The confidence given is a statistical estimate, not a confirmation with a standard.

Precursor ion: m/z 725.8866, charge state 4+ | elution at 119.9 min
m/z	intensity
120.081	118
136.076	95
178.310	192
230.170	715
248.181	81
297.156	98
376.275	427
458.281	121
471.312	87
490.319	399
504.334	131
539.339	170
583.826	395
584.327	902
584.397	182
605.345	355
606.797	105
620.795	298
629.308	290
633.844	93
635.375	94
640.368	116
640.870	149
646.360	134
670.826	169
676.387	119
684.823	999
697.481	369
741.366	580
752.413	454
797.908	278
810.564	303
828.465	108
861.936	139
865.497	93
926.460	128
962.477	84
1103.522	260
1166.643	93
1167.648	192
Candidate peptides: {"(tmt)-IDQLEC(cam)DHQLIQEALIFDNK(tmt)": 0.99}
PTMs: a TMT 6/10/11-plex tag on the N-terminus, carbamidomethylation on C6 and a TMT 6/10/11-plex tag on K20 | Chemical formula: C122[13C]8H208N30[15N]2O40S | Theoretical neutral mass: 2899.5155 Da | Mass error: +0.6 ppm | Bonds covered: 14 of 19 | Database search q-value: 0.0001 | Protein: Alpha-actinin-1 (Actn1, Q7TPR4) | Location: 685-704 | Species: Mus musculus | Measured neutral mass: 2899.517 Da | Order not fixed by the main ion series: I1-D2, Q3-E5, C6-D7, A14-L15
Peak identities: {"y1": 376.275, "y2": 490.319, "y3": 605.345, "y4": 752.413, "y5": 865.497, "b2": 458.281, "b5": 828.465, "b7": 1103.522, "b8(2+)": 620.795, "b9(2+)": 684.823, "b10(2+)": 741.366, "b11(2+)": 797.908, "b12(2+)": 861.936, "b13(2+)": 926.460, "imm. F": 120.081, "intact tag": 230.170}

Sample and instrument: The sample was sourced from Mus musculus. Conditions of this sample: material: jejunal tissue. Protein cleavage by trypsin. Fragmentation was carried out by HCD, with Orbitrap Fusion Lumos as the instrument.